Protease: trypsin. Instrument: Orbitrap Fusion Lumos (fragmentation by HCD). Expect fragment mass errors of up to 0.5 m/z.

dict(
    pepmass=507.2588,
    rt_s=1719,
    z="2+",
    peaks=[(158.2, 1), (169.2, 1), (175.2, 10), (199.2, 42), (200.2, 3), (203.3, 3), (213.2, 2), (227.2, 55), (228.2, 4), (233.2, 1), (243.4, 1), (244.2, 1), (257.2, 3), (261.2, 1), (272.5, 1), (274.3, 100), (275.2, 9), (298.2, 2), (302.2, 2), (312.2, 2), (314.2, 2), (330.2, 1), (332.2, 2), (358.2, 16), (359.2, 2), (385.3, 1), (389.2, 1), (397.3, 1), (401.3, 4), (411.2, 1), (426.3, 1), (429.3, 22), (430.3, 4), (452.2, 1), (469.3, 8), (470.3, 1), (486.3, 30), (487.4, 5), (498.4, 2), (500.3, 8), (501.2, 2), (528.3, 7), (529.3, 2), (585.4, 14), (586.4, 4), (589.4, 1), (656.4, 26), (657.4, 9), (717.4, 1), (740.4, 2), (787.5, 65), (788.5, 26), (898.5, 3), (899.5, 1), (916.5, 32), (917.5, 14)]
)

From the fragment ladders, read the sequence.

Precursor neutral mass is 1012.503 Da (m/z 507.2588, charge state 2+).

The y-ion series, read from the C-terminus, with a start of 19.018 (water plus a proton):
y1 175.2: +156.2 = R
y2 274.3: +99.1 = V
y4 486.3: +212.0 = a gap that may be D + P, or L/I + V (this step gives no order)
y5 585.4: +99.1 = V
y6 656.4: +71.0 = A
y7 787.5: +131.1 = M
y8 916.5: +129.0 = E
Intact peptide (MH+) less the final y ion: 97.0 = P

Take a proton (1.007) as the start and read the b series from the N-terminus:
b2 227.2: +226.2 = a gap that may be E + P, or L/I + L/I (this step gives no order)
b3 358.2: +131.0 = M
b4 429.3: +71.1 = A
b5 528.3: +99.0 = V

Partial sequence: PEMAV{212.0}VR.

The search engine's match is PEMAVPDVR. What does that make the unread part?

The gap of 212.0 is PD, calculated 212.080.
Total: 1012.501 Da calculated, 1012.503 Da from the precursor.

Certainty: 99%
Fragment assignments:
- 175.2: y(1)+
- 199.2: a(2)+
- 227.2: b(2)+
- 257.2: y(2)-NH3+
- 274.3: y(2)+
- 358.2: b(3)+
- 359.2: b(3)+ isotope
- 401.3: a(4)+
- 429.3: b(4)+
- 430.3: b(4)+ isotope
- 469.3: y(4)-NH3+
- 470.3: y(4)-NH3+ isotope
- 486.3: y(4)+
- 487.4: y(4)+ isotope
- 500.3: a(5)+
- 528.3: b(5)+
- 529.3: b(5)+ isotope
- 585.4: y(5)+
- 586.4: y(5)+ isotope
- 656.4: y(6)+
- 657.4: y(6)+ isotope
- 787.5: y(7)+
- 788.5: y(7)+ isotope
- 898.5: y(8)-H2O+
- 916.5: y(8)+
- 917.5: y(8)+ isotope